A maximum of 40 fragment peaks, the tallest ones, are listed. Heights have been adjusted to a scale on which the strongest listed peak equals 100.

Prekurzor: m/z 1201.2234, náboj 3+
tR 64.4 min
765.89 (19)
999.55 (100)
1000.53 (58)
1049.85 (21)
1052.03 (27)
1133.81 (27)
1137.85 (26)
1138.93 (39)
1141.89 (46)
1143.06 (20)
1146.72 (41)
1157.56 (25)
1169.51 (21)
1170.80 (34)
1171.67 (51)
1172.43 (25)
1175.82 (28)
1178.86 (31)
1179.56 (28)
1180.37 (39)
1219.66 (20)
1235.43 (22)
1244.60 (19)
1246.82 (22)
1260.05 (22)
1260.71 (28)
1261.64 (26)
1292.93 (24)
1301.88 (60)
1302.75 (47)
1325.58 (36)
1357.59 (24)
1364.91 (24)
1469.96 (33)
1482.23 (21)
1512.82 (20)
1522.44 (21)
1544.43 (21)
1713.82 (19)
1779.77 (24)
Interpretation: ADAQQNKFNKDQQ[Deamidated]SAFYEILN[Deamidated]M[Oxidation]PNLNEEQR
Match confidence: less likely, 10%
Also possible: ADAQQNKFNKDQ[Deamidated]QSAFYEILN[Deamidated]M[Oxidation]PNLNEEQR [less likely, 10%]; ADAQQNKFNKDQQ[Deamidated]SAFYEILNM[Oxidation]PNLN[Deamidated]EEQR [less likely, 5%]
The fragments leave the site open.
Precursor neutral mass: 3600.648 Da
Peak labels (top candidate):
999.55 → y8
1000.53 → y8 isotope
1146.72 → y9
1219.66 → b21-H2O++
1244.60 → y10-NH3
1260.71 → b11
1261.64 → y10
1301.88 → b22++
1357.59 → y11-NH3
1779.77 → y14

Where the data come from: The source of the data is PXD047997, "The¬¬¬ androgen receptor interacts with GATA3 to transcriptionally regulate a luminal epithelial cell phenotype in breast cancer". The sample derives from Homo sapiens. Sample details: material: breast cancer cell line chromatin; extract: chromatin immunoprecipitation (RIME). Cleaved with trypsin. Instrument: LTQ Orbitrap Velos; fragmentation: CID. Fragments were measured at unit resolution, so match them within 0.5 m/z.